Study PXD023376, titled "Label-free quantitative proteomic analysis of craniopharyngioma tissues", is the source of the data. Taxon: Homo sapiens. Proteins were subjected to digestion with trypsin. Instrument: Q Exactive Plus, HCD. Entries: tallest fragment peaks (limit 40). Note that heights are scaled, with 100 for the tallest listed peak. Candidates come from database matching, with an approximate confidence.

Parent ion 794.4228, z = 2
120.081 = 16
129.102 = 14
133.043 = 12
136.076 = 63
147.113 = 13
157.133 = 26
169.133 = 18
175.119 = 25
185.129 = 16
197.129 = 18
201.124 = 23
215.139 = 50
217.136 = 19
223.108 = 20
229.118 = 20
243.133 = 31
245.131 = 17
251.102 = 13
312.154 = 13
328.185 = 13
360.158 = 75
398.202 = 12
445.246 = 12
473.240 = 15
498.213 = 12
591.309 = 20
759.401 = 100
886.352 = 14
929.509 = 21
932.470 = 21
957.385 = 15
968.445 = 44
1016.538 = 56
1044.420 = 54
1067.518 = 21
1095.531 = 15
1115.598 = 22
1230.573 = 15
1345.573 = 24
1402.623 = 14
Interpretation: LMDLVSGIPATQSQK
Assignment confidence: confident, 99%
Modified residues: none
Error: -1.7 ppm
Matched intensity: 40%
Protein match: Laminin subunit beta-3 (LAMB3, Q13751)
Protein positions: 193-207
Neutral mass: 1586.831 Da
Order not fixed by the main ion series: L1-M2, G7-I8, P9-A10, T11-Q14
Fragment matches:
120.081 = 16 none
129.102 = 14 y1-H2O
133.043 = 12 none
136.076 = 63 none
147.113 = 13 y1
157.133 = 26 none
169.133 = 18 none
175.119 = 25 none
185.129 = 16 none
197.129 = 18 none
201.124 = 23 none
215.139 = 50 none
217.136 = 19 a2
223.108 = 20 none
229.118 = 20 none
243.133 = 31 none
245.131 = 17 b2
251.102 = 13 none
312.154 = 13 none
328.185 = 13 int(DLV)
360.158 = 75 b3
398.202 = 12 int(PATQ)
445.246 = 12 a4
473.240 = 15 b4
498.213 = 12 none
591.309 = 20 y5
759.401 = 100 y7
886.352 = 14 none
929.509 = 21 y9
932.470 = 21 none
957.385 = 15 none
968.445 = 44 none
1016.538 = 56 y10
1044.420 = 54 none
1067.518 = 21 none
1095.531 = 15 none
1115.598 = 22 y11
1230.573 = 15 none
1345.573 = 24 none
1402.623 = 14 none